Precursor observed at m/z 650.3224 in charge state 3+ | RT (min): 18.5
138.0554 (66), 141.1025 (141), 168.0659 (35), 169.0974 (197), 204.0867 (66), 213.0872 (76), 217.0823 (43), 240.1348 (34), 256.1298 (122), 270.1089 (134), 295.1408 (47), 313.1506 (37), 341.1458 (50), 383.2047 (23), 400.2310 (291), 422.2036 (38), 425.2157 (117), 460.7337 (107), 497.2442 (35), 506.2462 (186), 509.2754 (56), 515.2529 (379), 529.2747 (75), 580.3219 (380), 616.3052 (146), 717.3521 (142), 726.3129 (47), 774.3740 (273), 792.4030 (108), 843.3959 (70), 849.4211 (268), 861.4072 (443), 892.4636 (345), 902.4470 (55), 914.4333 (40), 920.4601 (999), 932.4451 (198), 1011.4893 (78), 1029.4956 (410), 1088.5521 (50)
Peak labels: [(400.23, "y4"), (529.27, "y5 +E"), (616.31, "y6 +S"), (717.35, "y7 +T"), (774.37, "y8 +G"), (861.41, "y9 +S"), (932.45, "y10 +A"), (1029.50, "y11 +P"), (515.25, "y11++"), (580.32, "b6"), (792.40, "b8 +PD"), (849.42, "b9 +G"), (425.22, "b9++"), (920.46, "b10 +A"), (460.73, "b10++"), (1088.55, "b12 +PA"), (383.20, "y4-NH3"), (843.40, "y9-H2O"), (422.20, "y9-H2O++"), (914.43, "y10-H2O"), (1011.49, "y11-H2O"), (506.25, "y11-H2O++"), (902.45, "b10-H2O"), (892.46, "a10"), (141.10, "internal PA-CO"), (169.10, "internal PA"), (213.09, "internal PD"), (217.08, "internal SE"), (240.13, "internal PAA"), (256.13, "internal SPA"), (270.11, "internal PDG"), (313.15, "internal PASG"), (341.15, "internal APDG")]
Best candidate: RPSPAAPDGAPASGTSEPGRA [almost certain]
PTMs: none
Molecular formula: C80H129N27O30
Mass error: +2.8 ppm
Explained intensity: 94%
Bonds covered: 11 of 20
Source protein: Matrilin-3 (MATN3, O15232)
Position in protein: 51-71
Order taken from the database: R1-A6, P7-D8, P18-A21

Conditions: organism=Homo sapiens. Sample conditions: material: breast milk. The technique used to fragment the peptides was HCD.